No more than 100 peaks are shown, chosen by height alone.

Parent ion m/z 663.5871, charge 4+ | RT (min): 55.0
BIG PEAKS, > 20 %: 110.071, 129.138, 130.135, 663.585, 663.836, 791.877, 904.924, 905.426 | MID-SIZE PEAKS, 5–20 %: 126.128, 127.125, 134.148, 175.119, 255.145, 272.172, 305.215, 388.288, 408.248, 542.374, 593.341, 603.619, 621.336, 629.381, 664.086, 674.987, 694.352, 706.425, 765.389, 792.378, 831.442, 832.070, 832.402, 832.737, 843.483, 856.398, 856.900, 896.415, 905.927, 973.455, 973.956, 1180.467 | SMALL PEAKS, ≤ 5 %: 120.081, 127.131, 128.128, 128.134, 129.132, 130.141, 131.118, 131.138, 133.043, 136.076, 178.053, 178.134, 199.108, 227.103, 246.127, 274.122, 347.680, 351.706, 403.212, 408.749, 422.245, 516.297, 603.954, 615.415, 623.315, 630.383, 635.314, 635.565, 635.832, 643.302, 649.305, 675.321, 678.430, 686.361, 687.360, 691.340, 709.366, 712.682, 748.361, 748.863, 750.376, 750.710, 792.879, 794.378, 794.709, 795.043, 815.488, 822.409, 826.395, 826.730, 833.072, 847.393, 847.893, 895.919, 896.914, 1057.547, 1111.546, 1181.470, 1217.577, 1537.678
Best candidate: IC(cam)K(tmtpro)HPESNFC(cam)SRSDLLMPR 99%
Mods: carbamidomethylation on C2, a TMTpro tag on K3 and carbamidomethylation on C10; Elemental formula: C106[13C]7H184N32[15N]2O33S3; Calculated mass: 2650.3103 Da; Explained intensity: 81%; Bonds covered: 15 of 18; Protein match: Alcohol dehydrogenase 1 (Adh1, P00329); Residues: 103-121; Organism: Mus musculus; Neutral mass: 2650.319 Da; Order not fixed by the main ion series: C10-R12, S13-D14
Fragment ions: 110.071 immonium H, 120.081 immonium F, 126.128 reporter, 127.125 reporter, 127.131 reporter, 128.128 reporter, 128.134 reporter, 129.132 reporter, 129.138 reporter, 130.135 reporter, 130.141 reporter, 131.138 reporter, 133.043 immonium C(cam), 134.148 reporter, 175.119 y1, 199.108 int(PE-CO), 227.103 int(PE), 246.127 a2, 255.145 y2-NH3, 272.172 y2, 274.122 b2, 305.215 cleaved tag, 403.212 y3, 422.245 b4++, 516.297 y4, 593.341 int(C(cam)K(tmtpro)), 603.619 y15+++, 603.954 y15+++ isotope, 629.381 y5, 630.383 y5 isotope, 635.314 y18++++, 635.565 y18++++ isotope, 635.832 b8++, 649.305 y16+++, 663.585 precursor++++, 663.836 precursor++++ isotope, 664.086 precursor++++ 2nd isotope, 674.987 b14+++, 675.321 b14+++ isotope, 678.430 a3, 691.340 y11++, 706.425 b3, 709.366 b9++, 712.682 b15+++, 748.361 y12++, 748.863 y12++ isotope, 750.376 b16+++, 750.710 b16+++ isotope, 791.877 y13++, 792.378 y13++ isotope, 792.879 y13++ 2nd isotope, 815.488 a4, 831.442 y7, 843.483 b4, 847.393 y14-H2O++, 847.893 y14-H2O++ isotope, 856.398 y14++, 856.900 y14++ isotope, 895.919 y15-H2O++, 896.415 y15-NH3++, 896.914 y15-NH3++ isotope, 904.924 y15++, 905.426 y15++ isotope, 905.927 y15++ 2nd isotope, 973.455 y16++, 973.956 y16++ isotope, 1057.547 y9-NH3, 1217.577 y10-NH3

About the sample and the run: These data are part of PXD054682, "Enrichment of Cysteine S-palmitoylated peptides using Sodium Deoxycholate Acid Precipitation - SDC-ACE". Species in the dataset: Acyrthosiphon pisum and Mus musculus. Sample conditions: material: tissue membrane protein fraction (pooled TMT mix of six tissues); tmt channels: kidney, heart, brain, liver, brown adipose tissue, white adipose tissue (2 replicates each), tissue mixture; extract: SDC-ACE enriched de-palmitoylated peptides; method: TMTpro labelling, high pH RP fractionation, Orbitrap Exploris 480, HCD; fraction: high pH fraction 05. Proteolysis: trypsin. Fragmentation was done with HCD.